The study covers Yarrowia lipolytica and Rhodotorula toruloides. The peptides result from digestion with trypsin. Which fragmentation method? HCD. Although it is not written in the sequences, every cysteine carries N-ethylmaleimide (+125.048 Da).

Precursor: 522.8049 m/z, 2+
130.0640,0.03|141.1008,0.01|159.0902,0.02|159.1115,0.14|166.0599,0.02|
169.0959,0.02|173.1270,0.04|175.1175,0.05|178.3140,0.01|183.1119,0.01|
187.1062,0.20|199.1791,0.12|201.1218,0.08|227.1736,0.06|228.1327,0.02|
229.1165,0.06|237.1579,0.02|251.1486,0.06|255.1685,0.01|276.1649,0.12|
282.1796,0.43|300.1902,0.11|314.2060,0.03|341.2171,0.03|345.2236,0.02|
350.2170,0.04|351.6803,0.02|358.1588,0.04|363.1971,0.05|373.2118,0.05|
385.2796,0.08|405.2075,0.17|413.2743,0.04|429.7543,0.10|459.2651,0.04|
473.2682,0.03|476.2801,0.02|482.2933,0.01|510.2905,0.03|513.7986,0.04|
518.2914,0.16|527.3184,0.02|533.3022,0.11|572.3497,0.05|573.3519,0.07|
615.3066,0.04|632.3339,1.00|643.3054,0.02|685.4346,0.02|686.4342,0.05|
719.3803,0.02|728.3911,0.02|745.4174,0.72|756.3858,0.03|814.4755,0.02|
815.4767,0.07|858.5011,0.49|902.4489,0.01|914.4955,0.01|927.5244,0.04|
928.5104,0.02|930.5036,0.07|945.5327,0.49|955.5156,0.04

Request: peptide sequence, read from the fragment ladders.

For the precursor at m/z 522.8049 in charge state 2+, the neutral mass is 1043.595 Da.

The y ions, taken from the C-terminus, build up from water plus a proton (19.018):
y1 175.1175: +156.0997 = R
y2 276.1649: +101.0474 = T
y3 405.2075: +129.0426 = E
y4 518.2914: +113.0839 = L/I
y5 632.3339: +114.0425 = N
y6 745.4174: +113.0835 = L/I
y7 858.5011: +113.0837 = L/I
y8 945.5327: +87.0316 = S
From the final y ion to the full peptide (MH+): 99.07 = V

Take a proton (1.007) as the start and read the b series from the N-terminus:
b ion 187.1062: +186.0989 = maybe W, or S + V; order not shown
b ion 300.1902: +113.0840 = L/I
b ion 413.2743: +113.0841 = L/I
b ion 527.3184: +114.0441 = N

matched_peptide = VSLINLETR; calculated_mass = 1043.598 Da. The steps do not tell L from I, so the letters chosen there are not shown by the ladders.

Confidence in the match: 99%
Identified fragments: [(159.1115, "a2"), (169.0959, "b2-18"), (173.1270, "int SL-28"), (175.1175, "y1"), (183.1119, "int SL-18"), (187.1062, "b2"), (199.1791, "int LI-28"), (201.1218, "int SL"), (227.1736, "int LI"), (228.1327, "int IN"), (276.1649, "y2"), (282.1796, "b3-18"), (300.1902, "b3"), (314.2060, "int SLI"), (341.2171, "int LIN"), (373.2118, "y6^2+"), (385.2796, "a4"), (405.2075, "y3"), (413.2743, "b4"), (429.7543, "y7^2+"), (473.2682, "y8^2+"), (510.2905, "b5-17"), (513.7986, "precursor-18^2+"), (518.2914, "y4"), (527.3184, "b5"), (615.3066, "y5-17"), (632.3339, "y5"), (728.3911, "y6-17"), (745.4174, "y6"), (858.5011, "y7"), (927.5244, "y8-18"), (928.5104, "y8-17"), (945.5327, "y8")]
Probably mixed in: LDELLNGIR, 2+, precursor 521.80. Ions: b2 229.1165, y3 345.2236, b3 358.1588, y4 459.2651, y5 572.3497, y6 685.4346, y7 814.4755